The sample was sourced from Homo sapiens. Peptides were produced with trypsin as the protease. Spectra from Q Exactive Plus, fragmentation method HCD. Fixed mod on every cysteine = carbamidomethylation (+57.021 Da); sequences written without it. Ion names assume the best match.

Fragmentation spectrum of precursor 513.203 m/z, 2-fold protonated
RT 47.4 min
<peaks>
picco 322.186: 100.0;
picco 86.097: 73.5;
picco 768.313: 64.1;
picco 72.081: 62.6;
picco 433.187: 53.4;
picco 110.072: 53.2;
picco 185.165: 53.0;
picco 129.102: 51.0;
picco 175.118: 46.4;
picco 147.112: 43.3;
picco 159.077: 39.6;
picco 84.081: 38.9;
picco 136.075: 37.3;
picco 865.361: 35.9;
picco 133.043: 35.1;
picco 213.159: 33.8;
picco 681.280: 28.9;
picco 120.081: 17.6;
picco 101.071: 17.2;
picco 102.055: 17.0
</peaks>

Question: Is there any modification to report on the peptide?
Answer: No, nothing to report.

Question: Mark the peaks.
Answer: y1 +R at 175.12 | y2 +F at 322.19 | y5 +DED at 681.28 | y6 +S at 768.31 | y7 +P at 865.36 | y7++ at 433.19 | a1 at 133.04 | imm E at 102.06 | imm F at 120.08

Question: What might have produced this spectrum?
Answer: CPSDEDFR
Estimated confidence: 99%

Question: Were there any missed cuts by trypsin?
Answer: No missed sites.

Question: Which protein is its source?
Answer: RNA-binding protein 12B (RBM12B, Q8IXT5), residues 837 to 844.

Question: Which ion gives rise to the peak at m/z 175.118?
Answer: m/z 175.118: y1, the last residue (R), charge 1+.

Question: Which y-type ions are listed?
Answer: y1, y2, y5, y6 and y7.